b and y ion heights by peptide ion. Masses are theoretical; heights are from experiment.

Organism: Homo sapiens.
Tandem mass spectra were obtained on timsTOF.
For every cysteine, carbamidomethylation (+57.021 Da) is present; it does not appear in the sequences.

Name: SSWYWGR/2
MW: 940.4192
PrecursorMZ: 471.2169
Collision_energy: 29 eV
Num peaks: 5
232.1404 639 y2
418.2197 260 y3
581.2831 999 y4
767.3624 384 y5
854.3944 538 y6

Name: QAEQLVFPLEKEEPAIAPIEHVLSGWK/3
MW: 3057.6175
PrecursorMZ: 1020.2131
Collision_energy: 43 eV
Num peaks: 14
390.2136 569 y3
457.2041 999 b4
477.2456 552 y4
570.2882 73 b5
583.3218 666 y10++
590.3297 869 y5
669.3566 390 b6
759.4274 455 y14++
947.5015 828 b17++
1122.1072 528 y20++
1165.6365 463 y10
1195.6414 707 y21++
1236.6736 235 y11
1349.7576 81 y12

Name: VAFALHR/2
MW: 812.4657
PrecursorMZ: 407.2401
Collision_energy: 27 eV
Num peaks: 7
312.1779 259 y2
318.1812 184 b3
389.2183 285 b4
425.2619 463 y3
496.2990 999 y4
643.3674 507 y5
714.4045 501 y6

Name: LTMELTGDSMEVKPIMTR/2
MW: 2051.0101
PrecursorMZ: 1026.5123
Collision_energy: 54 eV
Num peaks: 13
346.1795 496 b3
407.2071 469 y3
475.2221 583 b4
588.3062 315 b5
617.3439 999 y5
689.3538 429 b6
745.4389 349 y6
844.5073 758 y7
948.4343 60 b9
973.5499 610 y8
1104.5905 329 y9
1191.6224 309 y10
1363.6708 664 y12

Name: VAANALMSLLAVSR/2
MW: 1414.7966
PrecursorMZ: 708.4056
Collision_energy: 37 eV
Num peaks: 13
427.2299 460 b5
432.2565 431 y4
540.3140 633 b6
545.3406 402 y5
658.4246 532 y6
671.3545 230 b7
745.4567 597 y7
871.4706 467 b9
876.4971 999 y8
989.5812 381 y9
1060.6183 352 y10
1174.6613 367 y11
1245.6984 323 y12

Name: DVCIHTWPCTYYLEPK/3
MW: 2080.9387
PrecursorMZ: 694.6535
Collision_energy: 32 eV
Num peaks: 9
244.1656 999 y2
457.2369 682 y7++
486.2922 749 y4
625.2762 528 b5
649.3555 250 y5
717.3025 817 b11++
812.4189 884 y6
913.4666 509 y7
1170.5499 500 y9

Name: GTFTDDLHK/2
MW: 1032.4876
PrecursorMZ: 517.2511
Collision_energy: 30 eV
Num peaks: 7
284.1717 578 y2
397.2558 458 y3
407.1925 559 b4
627.3097 852 y5
728.3574 999 y6
875.4258 367 y7
976.4734 376 y8

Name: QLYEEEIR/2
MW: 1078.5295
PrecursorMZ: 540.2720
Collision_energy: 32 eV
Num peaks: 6
288.2030 328 y2
417.2456 279 y3
546.2882 543 y4
675.3308 671 y5
838.3941 999 y6
951.4782 171 y7

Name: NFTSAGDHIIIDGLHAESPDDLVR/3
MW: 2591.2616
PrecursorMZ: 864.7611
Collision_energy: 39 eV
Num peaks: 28
262.1186 414 b2
363.1663 397 b3
387.2714 653 y3
450.1983 261 b4
502.2984 244 y4
521.2354 511 b5
569.7780 380 y10++
617.3253 386 y5
626.3200 204 y11++
654.8307 681 y12++
671.3253 437 b13++
693.2839 295 b7
768.8863 999 y14++
796.3968 136 b15++
825.4283 250 y15++
831.9153 426 b16++
881.9703 380 y16++
896.4366 307 b17++
930.4527 114 y8
939.9527 579 b18++
943.4268 460 b9
1001.4898 182 y9
1036.5240 443 y19++
1056.5109 284 b10
1072.0426 312 y20++
1115.5586 420 y21++
1166.0824 454 y22++
1169.5950 238 b11